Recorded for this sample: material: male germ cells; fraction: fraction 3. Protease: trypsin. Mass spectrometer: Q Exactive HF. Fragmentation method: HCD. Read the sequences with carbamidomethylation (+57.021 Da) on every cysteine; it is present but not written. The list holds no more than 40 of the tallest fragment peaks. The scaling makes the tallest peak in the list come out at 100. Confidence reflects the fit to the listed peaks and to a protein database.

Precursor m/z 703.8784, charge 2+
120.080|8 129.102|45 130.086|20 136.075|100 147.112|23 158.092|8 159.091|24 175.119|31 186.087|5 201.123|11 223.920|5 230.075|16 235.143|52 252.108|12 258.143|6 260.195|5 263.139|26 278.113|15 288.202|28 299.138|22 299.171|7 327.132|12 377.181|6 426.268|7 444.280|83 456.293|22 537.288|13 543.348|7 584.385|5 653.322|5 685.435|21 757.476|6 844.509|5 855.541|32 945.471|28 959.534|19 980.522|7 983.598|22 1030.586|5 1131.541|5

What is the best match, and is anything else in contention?
1. VYNAN[+0.9840]STIVPSLK	0.99

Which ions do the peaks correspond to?
129.102 [y1-H2O], 130.086 [y1-NH3], 136.075 [imm. Y], 147.112 [y1], 158.092 [int NA-CO], 186.087 [int NA], 201.123 [int SL], 235.143 [a2], 260.195 [y2], 263.139 [b2], 278.113 [int YN], 377.181 [b3], 426.268 [y4-H2O], 444.280 [y4], 543.348 [y5], 757.476 [y7], 844.509 [y8], 945.471 [b9-H2O], 959.534 [y9], 1030.586 [y10]